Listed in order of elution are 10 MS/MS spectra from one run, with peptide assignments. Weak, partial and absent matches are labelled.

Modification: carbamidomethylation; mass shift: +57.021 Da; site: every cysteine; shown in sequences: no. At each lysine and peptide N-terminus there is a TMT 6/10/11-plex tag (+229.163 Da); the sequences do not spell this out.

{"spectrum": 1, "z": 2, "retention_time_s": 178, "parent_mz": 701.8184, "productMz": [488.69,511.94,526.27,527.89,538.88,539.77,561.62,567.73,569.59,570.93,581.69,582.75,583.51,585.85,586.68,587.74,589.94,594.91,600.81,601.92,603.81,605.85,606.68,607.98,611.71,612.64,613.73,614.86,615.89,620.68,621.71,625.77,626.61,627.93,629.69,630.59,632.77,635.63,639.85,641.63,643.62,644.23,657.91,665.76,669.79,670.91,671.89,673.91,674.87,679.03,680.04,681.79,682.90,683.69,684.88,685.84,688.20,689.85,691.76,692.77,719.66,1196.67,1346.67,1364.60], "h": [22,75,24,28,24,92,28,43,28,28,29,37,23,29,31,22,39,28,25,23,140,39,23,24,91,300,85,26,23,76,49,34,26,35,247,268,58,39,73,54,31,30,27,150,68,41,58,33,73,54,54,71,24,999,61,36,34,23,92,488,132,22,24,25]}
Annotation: no assignments
First choice: no reliable match

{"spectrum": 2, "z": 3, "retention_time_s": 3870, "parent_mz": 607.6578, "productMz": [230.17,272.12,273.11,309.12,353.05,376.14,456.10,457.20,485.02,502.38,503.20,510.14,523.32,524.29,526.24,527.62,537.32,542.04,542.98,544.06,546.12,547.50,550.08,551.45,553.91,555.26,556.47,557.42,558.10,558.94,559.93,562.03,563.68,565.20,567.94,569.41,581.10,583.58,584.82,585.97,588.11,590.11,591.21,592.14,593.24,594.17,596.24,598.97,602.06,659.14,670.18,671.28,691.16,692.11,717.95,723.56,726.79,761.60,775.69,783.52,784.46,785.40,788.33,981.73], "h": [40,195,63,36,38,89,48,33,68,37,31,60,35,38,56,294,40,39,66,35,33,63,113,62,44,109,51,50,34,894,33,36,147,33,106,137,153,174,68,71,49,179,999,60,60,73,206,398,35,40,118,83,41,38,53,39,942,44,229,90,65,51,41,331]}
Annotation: y2 +PR at 272.12 | b3 +LLV at 555.26 | b4 +D at 670.18 | b12^2+ at 775.69 | b3-H2O at 537.32 | b12-H3PO4^2+ at 726.79
First choice: LLVDNQGLSGRS(ph)PR
Conf.: 70%

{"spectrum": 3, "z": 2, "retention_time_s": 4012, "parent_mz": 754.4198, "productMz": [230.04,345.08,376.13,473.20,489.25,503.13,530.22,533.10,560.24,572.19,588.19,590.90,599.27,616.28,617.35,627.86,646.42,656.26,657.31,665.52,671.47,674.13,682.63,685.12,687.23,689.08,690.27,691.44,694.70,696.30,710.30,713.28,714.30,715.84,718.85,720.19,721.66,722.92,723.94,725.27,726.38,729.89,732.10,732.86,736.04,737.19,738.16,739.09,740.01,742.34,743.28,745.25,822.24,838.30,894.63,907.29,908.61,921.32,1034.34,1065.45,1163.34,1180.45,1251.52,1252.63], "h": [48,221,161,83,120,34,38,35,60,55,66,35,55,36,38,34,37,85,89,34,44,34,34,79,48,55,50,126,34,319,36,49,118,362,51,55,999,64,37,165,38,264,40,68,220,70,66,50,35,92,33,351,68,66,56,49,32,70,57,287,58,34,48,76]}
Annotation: y1 +K at 376.13 | y2 +L at 489.25 | b5-H3PO4 at 822.24 | b6-H3PO4 at 921.32 | parent-H2O^2+ at 745.25
First choice: YVNS(ph)FVLK
Conf.: 45%
Other candidates: DELSGMKNR (prob. 25%)

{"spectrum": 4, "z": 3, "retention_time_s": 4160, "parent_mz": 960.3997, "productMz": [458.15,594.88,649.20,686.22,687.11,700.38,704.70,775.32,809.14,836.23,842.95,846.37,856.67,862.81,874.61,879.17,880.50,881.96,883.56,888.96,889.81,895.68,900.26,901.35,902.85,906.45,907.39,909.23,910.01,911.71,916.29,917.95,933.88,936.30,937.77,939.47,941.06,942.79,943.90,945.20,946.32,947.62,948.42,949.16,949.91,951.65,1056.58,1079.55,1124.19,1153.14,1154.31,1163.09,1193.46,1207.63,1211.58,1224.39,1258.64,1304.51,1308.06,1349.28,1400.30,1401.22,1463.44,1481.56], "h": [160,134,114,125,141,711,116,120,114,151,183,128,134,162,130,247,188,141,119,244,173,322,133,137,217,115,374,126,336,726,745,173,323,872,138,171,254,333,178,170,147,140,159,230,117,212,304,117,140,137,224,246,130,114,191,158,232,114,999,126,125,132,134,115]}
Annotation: no assignments
First choice: none found

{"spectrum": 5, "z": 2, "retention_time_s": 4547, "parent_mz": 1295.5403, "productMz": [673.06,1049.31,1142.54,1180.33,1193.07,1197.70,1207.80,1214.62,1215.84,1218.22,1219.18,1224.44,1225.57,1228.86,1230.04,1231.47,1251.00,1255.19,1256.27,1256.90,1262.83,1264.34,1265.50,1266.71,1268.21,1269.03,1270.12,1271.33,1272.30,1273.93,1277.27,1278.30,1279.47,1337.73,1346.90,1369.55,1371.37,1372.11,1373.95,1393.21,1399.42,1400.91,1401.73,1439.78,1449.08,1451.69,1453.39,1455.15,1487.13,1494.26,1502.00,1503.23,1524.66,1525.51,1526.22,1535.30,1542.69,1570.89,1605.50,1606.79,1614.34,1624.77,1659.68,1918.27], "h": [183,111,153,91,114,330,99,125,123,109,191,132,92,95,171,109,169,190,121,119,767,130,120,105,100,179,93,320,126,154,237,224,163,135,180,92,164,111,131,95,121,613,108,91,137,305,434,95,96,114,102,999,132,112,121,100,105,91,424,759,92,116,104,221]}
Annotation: no assignments
First choice: unidentified

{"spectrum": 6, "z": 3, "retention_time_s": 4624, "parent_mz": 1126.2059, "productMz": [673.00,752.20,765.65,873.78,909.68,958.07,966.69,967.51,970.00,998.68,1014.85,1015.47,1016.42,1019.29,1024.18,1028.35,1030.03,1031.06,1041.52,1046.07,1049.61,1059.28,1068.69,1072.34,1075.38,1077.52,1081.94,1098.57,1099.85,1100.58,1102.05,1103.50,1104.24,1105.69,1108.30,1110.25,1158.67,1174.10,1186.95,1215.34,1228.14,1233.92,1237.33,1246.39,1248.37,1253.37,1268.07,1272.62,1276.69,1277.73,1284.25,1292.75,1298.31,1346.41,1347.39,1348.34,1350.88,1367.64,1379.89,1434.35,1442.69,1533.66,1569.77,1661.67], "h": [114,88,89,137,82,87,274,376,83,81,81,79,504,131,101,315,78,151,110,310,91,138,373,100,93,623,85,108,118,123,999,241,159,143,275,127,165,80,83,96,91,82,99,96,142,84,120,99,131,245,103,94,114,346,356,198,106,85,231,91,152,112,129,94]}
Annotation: y9 at 1346.41 | y12 +EAD at 1661.67 | b5 at 1041.52 | b10^2+ at 765.65 | b15^2+ at 1016.42 | y7-NH3 at 1103.50 | b14-H3PO4^2+ at 909.68 | b16-H3PO4^2+ at 1015.47
First choice: KGS(ph)TEALSGCSVEADPEEVEEEEK
Conf.: 15%
Other candidates: KGSTEALS(ph)GCSVEADPEEVEEEEK (prob. 10%); KGSTEALSGCS(ph)VEADPEEVEEEEK (prob. 10%); KGST(ph)EALSGCSVEADPEEVEEEEK (prob. 5%)
The fragments leave the site open.

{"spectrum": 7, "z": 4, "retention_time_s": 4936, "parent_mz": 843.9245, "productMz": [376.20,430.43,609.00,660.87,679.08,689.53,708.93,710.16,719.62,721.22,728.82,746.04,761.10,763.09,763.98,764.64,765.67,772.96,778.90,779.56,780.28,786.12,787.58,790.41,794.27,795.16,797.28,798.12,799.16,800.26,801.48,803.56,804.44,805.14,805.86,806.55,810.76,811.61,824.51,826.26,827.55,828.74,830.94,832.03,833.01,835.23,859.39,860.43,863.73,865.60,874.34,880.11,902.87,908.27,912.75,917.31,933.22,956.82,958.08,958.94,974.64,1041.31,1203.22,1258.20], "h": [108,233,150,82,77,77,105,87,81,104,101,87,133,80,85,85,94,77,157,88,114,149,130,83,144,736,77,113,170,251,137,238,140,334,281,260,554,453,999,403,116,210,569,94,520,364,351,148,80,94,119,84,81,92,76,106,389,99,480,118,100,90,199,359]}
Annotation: y1 +K at 376.20 | y5 at 859.39 | y5^2+ at 430.43 | y6^2+ +K at 609.00 | y9^2+ +NNE at 787.58 | y10^2+ +S at 830.94 | y11^2+ +S at 874.34 | b6 at 912.75 | b11-H3PO4^2+ at 721.22 | b11-H2O^2+ at 761.10 | b12-H3PO4^2+ at 764.64 | y5 isotope at 860.43
First choice: IINLDNES(ph)QTTSSSNNEKPEQEK
Conf.: 20%
Other candidates: IINLDNESQTTS(ph)SSNNEKPEQEK (prob. 15%); IINLDNESQTTSS(ph)SNNEKPEQEK (prob. 15%); IINLDNESQT(ph)TSSSNNEKPEQEK (prob. 10%)
The fragments leave the site open.

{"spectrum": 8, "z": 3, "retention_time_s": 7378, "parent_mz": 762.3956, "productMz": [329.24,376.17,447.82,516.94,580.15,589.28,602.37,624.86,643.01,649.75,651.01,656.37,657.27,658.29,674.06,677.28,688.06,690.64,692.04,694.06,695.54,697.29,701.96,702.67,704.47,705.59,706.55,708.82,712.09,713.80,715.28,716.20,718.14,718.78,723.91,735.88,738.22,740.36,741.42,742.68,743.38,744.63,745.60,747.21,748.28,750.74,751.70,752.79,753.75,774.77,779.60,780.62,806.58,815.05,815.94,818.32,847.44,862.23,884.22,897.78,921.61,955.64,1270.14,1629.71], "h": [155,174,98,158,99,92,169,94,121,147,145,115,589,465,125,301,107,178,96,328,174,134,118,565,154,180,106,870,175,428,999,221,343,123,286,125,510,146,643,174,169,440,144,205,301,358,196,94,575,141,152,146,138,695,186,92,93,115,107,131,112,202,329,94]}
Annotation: no assignments
First choice: no confident match

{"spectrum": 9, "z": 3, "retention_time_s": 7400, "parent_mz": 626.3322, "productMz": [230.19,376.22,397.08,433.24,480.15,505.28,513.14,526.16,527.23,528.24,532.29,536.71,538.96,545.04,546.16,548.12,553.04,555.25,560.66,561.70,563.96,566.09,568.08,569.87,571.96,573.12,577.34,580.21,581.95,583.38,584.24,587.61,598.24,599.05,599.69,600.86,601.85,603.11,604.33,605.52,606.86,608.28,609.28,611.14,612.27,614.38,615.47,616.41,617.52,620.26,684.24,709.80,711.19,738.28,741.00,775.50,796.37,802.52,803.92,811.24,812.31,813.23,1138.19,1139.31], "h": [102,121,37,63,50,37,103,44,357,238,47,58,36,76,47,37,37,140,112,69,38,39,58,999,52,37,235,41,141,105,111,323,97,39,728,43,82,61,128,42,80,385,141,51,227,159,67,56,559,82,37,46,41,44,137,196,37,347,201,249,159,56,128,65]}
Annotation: no assignments
First choice: no peptide assigned

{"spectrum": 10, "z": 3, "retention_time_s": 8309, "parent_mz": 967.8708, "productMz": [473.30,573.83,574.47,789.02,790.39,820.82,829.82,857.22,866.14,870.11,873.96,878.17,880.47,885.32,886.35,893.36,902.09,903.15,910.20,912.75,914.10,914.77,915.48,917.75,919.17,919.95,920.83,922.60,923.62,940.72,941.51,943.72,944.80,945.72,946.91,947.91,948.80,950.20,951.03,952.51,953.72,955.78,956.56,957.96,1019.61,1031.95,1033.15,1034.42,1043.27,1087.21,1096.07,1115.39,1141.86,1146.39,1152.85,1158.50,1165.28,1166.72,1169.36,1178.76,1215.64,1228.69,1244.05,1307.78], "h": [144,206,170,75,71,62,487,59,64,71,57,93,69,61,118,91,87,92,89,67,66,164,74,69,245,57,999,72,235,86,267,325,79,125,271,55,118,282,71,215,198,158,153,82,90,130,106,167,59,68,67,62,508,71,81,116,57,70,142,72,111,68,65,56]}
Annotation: y2 +PK at 473.30 | y13^2+ at 829.82 | y16^2+ +LYQ at 1031.95 | b19^2+ at 1158.50 | b15-H3PO4^2+ at 878.17 | y8^2+ or b9-H3PO4^2+ at 573.83 | y6 or y14^2+ at 893.36
First choice: TTS(ph)LGALYQPSPTEPRPPLIPK
Conf.: 25%
Other candidates: TT(ph)SLGALYQPSPTEPRPPLIPK (prob. 10%); T(ph)TSLGALYQPSPTEPRPPLIPK (prob. 10%)
The fragments leave the site open.

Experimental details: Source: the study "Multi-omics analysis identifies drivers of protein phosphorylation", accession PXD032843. Species sampled: Mus musculus. Recorded for this sample: strain: Collaborative Cross strains (mixed in multiplex); material: liver; treatment: fasted 6 hours; extract: Fe-NTA phosphopeptide enrichment; multiplexed samples: male and female mice of 58 Collaborative Cross strains plus pooled reference. The protein sample was treated with trypsin for digestion. Tandem mass spectra were obtained by CID. Fragment tolerance: 0.5 m/z.